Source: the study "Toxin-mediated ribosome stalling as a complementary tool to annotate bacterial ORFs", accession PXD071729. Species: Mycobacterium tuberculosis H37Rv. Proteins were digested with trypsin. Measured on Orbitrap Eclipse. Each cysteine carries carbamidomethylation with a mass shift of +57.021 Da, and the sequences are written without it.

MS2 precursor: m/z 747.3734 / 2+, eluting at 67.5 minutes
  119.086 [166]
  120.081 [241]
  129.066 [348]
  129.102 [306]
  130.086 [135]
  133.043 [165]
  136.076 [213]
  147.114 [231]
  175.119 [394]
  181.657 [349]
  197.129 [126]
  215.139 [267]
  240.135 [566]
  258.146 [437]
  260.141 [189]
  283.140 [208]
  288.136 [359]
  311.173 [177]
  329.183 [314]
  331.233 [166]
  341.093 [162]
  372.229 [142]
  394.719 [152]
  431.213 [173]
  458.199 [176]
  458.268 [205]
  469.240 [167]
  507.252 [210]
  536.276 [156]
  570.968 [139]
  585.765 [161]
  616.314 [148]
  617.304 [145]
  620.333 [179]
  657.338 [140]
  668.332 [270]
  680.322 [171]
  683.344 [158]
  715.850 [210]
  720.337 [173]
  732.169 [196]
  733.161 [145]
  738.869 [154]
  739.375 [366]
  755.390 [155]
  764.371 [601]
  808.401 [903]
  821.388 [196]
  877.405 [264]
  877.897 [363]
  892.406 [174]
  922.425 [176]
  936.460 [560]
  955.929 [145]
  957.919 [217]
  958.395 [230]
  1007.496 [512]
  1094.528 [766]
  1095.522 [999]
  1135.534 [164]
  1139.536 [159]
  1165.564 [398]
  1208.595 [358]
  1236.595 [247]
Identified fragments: 175.12 -> y1+, 507.25 -> y5+, 620.33 -> y6+, 808.40 -> y8+, 936.46 -> y9+, 1007.50 -> y10+, 1094.53 -> y11+, 1165.56 -> y12+, 1236.60 -> y13+, 668.33 -> y14++, 258.15 -> b3+, 329.18 -> b4+, 240.14 -> b3-H2O+, 311.17 -> b4-H2O+, 469.24 -> b6-H2O+, 1095.52 -> y11+ M+1
Possible sequences:
1. ASVAASAQGMLSSTGR 99%
Calculated monoisotopic mass: 1492.7304 Da; Precursor error: +1.2 ppm; Share of listed intensity explained: 41%; Bond coverage: 10 of 15; Source protein: Probable multifunctional mycocerosic acid synthase membrane-associated Mas (mas, I6Y231)